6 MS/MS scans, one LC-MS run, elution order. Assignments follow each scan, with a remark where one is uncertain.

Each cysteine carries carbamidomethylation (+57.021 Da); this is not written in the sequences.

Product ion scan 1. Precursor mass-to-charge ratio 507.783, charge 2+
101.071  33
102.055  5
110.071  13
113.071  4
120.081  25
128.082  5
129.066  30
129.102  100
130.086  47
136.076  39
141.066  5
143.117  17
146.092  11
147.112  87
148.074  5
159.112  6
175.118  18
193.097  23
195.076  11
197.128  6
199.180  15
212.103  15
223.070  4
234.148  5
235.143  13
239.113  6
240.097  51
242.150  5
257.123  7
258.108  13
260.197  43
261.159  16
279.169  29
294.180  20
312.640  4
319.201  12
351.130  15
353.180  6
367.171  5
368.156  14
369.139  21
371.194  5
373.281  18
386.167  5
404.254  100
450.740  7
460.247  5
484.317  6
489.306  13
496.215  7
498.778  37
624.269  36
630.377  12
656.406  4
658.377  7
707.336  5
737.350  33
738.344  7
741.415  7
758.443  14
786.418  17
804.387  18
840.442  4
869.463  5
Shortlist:
1. QQQEQLLK (prob. 90%)
Chemical formula: C43H75N13O15; Bonds covered: 5 of 7; Order not shown by the fragments: E4-Q5
Marked peaks:
- a1, 101.071
- imm E, 102.055
- y1-H2O, 129.102
- y1-NH3, 130.086
- y1, 147.112
- b2-H2O, 239.113
- b2-NH3, 240.097
- QL internal, 242.150
- b2, 257.123
- QE internal, 258.108
- y2, 260.197
- EQL-H2O internal, 353.180
- b3-H2O, 367.171
- b3-NH3, 368.156
- EQL internal, 371.194
- y3, 373.281
- QQE internal, 386.167
- y4-NH3, 484.317
- b4-H2O, 496.215
- parent-H2O^2+, 498.778
- b5-H2O, 624.269
- y5, 630.377
- b6-H2O, 737.350
- b6-NH3, 738.344
- y6-NH3, 741.415
- y6, 758.443
- y7-NH3, 869.463

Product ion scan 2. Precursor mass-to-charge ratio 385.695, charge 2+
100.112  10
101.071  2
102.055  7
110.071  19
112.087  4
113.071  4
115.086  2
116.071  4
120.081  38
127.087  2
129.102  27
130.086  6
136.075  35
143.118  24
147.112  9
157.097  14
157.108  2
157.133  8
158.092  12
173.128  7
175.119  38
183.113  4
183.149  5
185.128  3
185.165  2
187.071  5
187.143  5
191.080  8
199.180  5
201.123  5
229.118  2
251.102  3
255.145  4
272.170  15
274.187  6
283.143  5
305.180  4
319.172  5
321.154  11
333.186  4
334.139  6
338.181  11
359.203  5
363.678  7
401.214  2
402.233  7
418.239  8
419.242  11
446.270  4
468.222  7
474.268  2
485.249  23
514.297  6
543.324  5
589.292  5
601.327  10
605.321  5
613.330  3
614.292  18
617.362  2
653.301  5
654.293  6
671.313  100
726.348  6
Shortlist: no confident match

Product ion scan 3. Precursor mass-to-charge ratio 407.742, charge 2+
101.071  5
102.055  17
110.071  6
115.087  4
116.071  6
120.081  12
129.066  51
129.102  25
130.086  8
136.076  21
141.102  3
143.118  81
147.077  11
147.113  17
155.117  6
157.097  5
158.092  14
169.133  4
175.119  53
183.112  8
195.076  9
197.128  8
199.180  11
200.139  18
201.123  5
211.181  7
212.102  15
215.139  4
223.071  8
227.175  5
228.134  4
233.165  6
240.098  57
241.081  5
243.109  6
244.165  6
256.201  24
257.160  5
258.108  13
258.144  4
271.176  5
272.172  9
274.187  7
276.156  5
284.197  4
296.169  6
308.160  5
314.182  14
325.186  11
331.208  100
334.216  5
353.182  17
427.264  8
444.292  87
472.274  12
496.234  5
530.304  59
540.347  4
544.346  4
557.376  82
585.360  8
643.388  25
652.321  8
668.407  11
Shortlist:
1. EQLLGVR (prob. 99%)
Chemical formula: C35H63N11O11; Bonds covered: 5 of 6; Order not shown by the fragments: E1-Q2
Marked peaks:
- imm Q, 101.071
- a1, 102.055
- GV-CO internal, 129.102
- GV internal, 157.097
- y1-NH3, 158.092
- y1, 175.119
- LL-CO internal, 199.180
- LL internal, 227.175
- b2-H2O, 240.098
- b2-NH3, 241.081
- y2-NH3, 257.160
- b2, 258.108
- y2, 274.187
- LLG internal, 284.197
- y3-NH3, 314.182
- y3, 331.208
- b3-H2O, 353.182
- y4-NH3, 427.264
- y4, 444.292
- y5-NH3, 540.347
- y5, 557.376
- y6-NH3, 668.407

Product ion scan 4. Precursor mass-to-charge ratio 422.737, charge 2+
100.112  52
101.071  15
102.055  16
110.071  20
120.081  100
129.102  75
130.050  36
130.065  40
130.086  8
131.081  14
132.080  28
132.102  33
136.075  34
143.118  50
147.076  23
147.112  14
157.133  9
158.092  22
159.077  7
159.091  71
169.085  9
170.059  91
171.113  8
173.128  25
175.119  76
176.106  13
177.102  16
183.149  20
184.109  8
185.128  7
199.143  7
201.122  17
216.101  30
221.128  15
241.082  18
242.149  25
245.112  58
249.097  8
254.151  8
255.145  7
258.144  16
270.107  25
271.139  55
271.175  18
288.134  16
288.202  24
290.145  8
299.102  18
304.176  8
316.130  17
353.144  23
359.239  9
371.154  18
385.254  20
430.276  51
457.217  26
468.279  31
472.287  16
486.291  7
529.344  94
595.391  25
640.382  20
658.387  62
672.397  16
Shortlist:
1. WEVAALR (prob. 95%)
Chemical formula: C39H61N11O10; Bonds covered: 6 of 6; Order not shown by the fragments: none
Marked peaks:
- imm E, 102.055
- y1-NH3, 158.092
- imm W, 159.091
- y1, 175.119
- VAA internal, 242.149
- y2-NH3, 271.175
- a2, 288.134
- y2, 288.202
- b2, 316.130
- y3, 359.239
- y4, 430.276
- y5, 529.344
- y6-H2O, 640.382
- y6, 658.387

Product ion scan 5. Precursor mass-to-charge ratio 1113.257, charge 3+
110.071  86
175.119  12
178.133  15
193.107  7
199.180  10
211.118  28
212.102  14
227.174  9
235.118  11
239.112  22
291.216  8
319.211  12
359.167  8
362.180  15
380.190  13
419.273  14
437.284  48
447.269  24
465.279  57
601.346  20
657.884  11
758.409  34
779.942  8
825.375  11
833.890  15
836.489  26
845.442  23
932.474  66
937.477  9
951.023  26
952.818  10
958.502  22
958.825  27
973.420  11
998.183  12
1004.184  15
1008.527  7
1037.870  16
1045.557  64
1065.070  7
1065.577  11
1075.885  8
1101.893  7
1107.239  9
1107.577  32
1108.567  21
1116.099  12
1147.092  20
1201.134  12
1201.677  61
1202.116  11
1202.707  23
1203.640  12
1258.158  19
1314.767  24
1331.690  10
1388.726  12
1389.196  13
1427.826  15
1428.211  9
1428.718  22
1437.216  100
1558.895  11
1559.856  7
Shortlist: unknown

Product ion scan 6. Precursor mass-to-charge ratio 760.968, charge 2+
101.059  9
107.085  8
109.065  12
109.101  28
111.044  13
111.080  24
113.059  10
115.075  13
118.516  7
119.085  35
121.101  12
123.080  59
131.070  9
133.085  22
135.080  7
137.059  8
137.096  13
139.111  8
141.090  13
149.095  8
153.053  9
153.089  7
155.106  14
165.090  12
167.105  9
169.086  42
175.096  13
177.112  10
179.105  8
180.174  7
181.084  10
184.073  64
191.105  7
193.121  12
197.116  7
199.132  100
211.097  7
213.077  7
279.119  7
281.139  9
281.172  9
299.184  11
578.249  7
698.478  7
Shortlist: no peptide assigned

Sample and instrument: This one is from Mus musculus. Sample conditions: material: intestinal crypt protein extract; treatment: control RNA probe pull-down; extract: biotin RNA probe pull-down eluate. Digestion enzyme: trypsin. The mass spectrometer used was Q Exactive, with HCD as the fragmentation method.